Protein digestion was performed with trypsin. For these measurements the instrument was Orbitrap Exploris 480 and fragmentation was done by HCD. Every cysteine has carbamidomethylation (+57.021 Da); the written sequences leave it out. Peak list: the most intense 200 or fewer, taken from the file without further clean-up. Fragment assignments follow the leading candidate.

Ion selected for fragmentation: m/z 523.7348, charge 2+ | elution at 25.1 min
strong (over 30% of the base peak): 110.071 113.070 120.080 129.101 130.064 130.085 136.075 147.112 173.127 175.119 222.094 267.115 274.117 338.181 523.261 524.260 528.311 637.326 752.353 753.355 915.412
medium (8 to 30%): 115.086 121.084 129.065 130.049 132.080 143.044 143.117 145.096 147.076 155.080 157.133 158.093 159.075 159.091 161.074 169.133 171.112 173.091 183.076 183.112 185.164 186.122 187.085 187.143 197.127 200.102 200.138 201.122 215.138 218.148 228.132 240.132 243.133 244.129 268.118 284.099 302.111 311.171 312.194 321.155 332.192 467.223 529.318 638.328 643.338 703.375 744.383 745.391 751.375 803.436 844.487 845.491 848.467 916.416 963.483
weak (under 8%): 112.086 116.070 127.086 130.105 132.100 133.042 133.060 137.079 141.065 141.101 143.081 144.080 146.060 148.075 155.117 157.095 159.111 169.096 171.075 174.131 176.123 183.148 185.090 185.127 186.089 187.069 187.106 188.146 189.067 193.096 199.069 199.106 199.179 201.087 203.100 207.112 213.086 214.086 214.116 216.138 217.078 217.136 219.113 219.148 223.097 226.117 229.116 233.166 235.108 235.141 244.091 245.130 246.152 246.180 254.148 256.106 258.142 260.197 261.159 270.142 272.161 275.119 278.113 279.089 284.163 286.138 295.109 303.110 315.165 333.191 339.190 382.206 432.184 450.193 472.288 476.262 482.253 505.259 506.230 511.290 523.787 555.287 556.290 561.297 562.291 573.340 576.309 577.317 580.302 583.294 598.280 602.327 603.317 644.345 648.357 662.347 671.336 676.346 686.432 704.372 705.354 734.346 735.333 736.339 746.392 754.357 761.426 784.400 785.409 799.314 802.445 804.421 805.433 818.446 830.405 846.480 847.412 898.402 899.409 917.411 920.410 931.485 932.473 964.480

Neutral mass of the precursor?
Taking the proton mass 1.00728 off the m/z and then multiplying by 2 gives 1045.455 Da.

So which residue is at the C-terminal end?
Arginine [R].

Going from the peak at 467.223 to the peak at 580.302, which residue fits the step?
The two peaks differ by 113.079; this matches leucine or isoleucine (L/I), residue mass 113.084.

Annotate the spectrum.
y1 at 175.119, y2 at 338.181, y3 at 467.223, y4 at 580.302, y5 at 637.326, y6 at 752.353, y7 at 915.412, b2 at 295.109, y1-NH3 at 158.093, y2-NH3 at 321.155, y3-NH3 at 450.193, y4-H2O at 562.291, y6-H2O at 734.346, y6-NH3 at 735.333, a2 at 267.115, internal DGI at 286.138, R-NH3 immonium at 112.086, Y immonium at 136.075, Y immonium isotope at 137.079, y1 isotope at 176.123, a2 isotope at 268.118, y5 isotope at 638.328, y6-NH3 isotope at 736.339, y6 isotope at 753.355, y6 2nd isotope at 754.357, y7 isotope at 916.416, y7 2nd isotope at 917.411

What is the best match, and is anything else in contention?
MYDGIEYR, 85%; other, 15%